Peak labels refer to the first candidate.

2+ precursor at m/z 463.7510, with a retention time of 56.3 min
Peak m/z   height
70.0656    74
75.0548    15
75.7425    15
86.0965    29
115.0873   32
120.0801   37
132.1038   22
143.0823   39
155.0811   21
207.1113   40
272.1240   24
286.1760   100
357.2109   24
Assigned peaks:
m/z 132.1038: y1
m/z 286.1760: y3
m/z 357.2109: y4
m/z 143.0823: b2
m/z 272.1240: b3
m/z 115.0873: a2
m/z 155.0811: internal PG
m/z 70.0656: immonium P
m/z 86.0965: immonium L/I
Potential peptides: {"AAELGQAPGL": 0.99}
Molecular formula: C40H67N11O14
Theoretical neutral mass: 925.4869 Da
Cleavages seen: 5 of 9
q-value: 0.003
Source protein: Non-heme iron-containing ferritin (SPD_1402, A0A0H2ZMB7)
Protein positions: 163-172
Protein's organism: Streptococcus pneumoniae
Precursor neutral mass: 925.487 Da
Cleavage: one end was not made by the enzyme

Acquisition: Species listed for the study: Streptococcus pneumoniae TIGR4 and Streptococcus pneumoniae D39. The sample: strain: D39; genotype: wild type; material: cell lysate; extract: size-exclusion fractions 4-5, >10 kDa, SDS-PAGE band. The sample was digested using trypsin. Measured on Q Exactive HF (HCD).